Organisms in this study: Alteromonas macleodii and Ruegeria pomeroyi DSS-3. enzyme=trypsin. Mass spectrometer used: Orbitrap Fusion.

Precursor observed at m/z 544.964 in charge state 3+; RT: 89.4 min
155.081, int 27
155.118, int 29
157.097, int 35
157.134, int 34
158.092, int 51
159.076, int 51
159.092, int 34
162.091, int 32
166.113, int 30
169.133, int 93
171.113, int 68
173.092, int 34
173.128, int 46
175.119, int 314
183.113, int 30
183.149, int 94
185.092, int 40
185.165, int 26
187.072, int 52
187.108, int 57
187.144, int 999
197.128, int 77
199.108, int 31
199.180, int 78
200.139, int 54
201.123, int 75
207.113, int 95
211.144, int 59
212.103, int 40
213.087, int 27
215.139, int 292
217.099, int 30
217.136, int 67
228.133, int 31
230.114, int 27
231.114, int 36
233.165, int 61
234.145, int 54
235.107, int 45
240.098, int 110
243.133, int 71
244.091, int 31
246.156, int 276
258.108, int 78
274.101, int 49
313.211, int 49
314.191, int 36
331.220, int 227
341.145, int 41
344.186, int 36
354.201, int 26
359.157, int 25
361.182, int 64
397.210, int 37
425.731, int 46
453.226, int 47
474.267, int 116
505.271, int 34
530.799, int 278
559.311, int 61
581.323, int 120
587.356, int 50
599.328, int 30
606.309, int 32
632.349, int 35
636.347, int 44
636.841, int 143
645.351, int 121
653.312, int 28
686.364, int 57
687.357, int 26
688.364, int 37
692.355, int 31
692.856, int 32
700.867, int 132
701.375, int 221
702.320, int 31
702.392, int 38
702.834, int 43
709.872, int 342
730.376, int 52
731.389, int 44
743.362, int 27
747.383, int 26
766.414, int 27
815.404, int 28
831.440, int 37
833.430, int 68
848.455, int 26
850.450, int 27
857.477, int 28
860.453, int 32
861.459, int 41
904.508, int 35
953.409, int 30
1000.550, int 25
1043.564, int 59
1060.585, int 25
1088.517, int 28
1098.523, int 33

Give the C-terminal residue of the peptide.
Arginine, written R.

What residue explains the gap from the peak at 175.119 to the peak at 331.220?
Observed 156.101, residue mass 156.101, matched to arginine (R).

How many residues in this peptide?
The peptide is 14 residues long.

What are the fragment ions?
y1 175.119
y2 331.220
y2++ 166.113
y7 850.450
y7++ 425.731
y9 1060.585
y9++ 530.799
y10++ 581.323
y11++ 645.351
y12++ 709.872
y13++ 766.414
b2 215.139
y1-NH3 158.092
y2-H2O 313.211
y2-NH3 314.191
y5-NH3 599.328
y6-NH3 686.364
y7-NH3 833.430
y9-NH3 1043.564
y11-H2O++ 636.347
y11-NH3++ 636.841
y12-H2O++ 700.867
b2-H2O 197.128
b6-NH3 653.312
a2 187.144
internal GL 171.113
internal PL-CO 183.149
internal TP 199.108
internal FS-CO 207.113
internal PL 211.144
internal QT-H2O 212.103
internal QT 230.114
internal FS 235.107
internal EQ-H2O 240.098
internal LE 243.133
internal EQ 258.108
internal EQT-H2O 341.145
internal EQT 359.157
y12-H2O++ isotope 701.375

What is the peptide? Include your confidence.
TLEQTPLFSGLDRR
Estimated confidence: 99%